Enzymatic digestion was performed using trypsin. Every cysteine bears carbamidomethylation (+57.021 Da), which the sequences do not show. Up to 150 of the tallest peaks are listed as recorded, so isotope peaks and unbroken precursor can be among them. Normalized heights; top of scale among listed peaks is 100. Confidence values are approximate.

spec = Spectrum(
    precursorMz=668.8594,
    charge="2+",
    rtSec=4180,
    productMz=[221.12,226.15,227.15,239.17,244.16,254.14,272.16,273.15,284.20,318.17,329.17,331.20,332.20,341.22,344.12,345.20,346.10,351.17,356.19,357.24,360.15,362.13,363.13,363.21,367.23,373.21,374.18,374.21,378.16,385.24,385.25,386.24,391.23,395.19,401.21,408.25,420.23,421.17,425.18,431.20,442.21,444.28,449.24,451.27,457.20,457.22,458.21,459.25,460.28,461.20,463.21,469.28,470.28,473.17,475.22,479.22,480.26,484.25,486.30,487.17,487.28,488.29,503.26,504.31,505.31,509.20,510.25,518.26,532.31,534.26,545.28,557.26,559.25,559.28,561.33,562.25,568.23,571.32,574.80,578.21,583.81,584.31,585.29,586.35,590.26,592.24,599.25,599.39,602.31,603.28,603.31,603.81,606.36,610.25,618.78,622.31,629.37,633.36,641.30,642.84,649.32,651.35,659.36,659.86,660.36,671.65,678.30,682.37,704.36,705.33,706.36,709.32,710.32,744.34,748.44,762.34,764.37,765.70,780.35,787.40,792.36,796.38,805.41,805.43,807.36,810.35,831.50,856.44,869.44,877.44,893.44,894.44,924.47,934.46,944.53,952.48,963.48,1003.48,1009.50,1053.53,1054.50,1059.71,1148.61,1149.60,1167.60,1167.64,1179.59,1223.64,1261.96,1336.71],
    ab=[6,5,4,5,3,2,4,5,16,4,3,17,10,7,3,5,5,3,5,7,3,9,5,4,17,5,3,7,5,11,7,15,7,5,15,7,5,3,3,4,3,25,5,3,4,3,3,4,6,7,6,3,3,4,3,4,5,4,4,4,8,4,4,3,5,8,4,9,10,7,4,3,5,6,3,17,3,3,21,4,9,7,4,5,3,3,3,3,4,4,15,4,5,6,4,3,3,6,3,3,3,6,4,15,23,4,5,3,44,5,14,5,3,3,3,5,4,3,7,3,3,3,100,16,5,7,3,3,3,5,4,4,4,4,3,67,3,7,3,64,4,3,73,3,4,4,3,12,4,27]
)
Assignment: LGLTFTEMLSPK (confidence 99%)
Modifications: none
Precursor error: -4.9 ppm
Explained intensity: 53%
Cleavages seen: 8 of 11
Observed mass: 1335.704 Da
Order not fixed by the main ion series: E7-M8, S10-K12
Peaks accounted for: 331.20 is y3, 444.28 is y4, 704.36 is y6, 805.41 is y7, 952.48 is y8, 1053.53 is y9, 583.81 is y10++, 1223.64 is y11, 284.20 is b3, 385.24 is b4, 532.31 is b5, 633.36 is b6, 893.44 is b8, 787.40 is y7-H2O, 934.46 is y8-H2O, 518.26 is y9-H2O++, 1148.61 is y10-H2O, 574.80 is y10-H2O++, 603.31 is y11-H2O++, 367.23 is b4-H2O, 357.24 is a4, 659.86 is precursor-H2O++, 1336.71 is precursor, 272.16 is internal GLT, 374.18 is internal EML, 475.22 is internal TEML, 509.20 is internal FTEM, 584.31 is y10++ isotope, 603.81 is y11-H2O++ isotope, 660.36 is precursor-H2O++ isotope, 894.44 is b8 isotope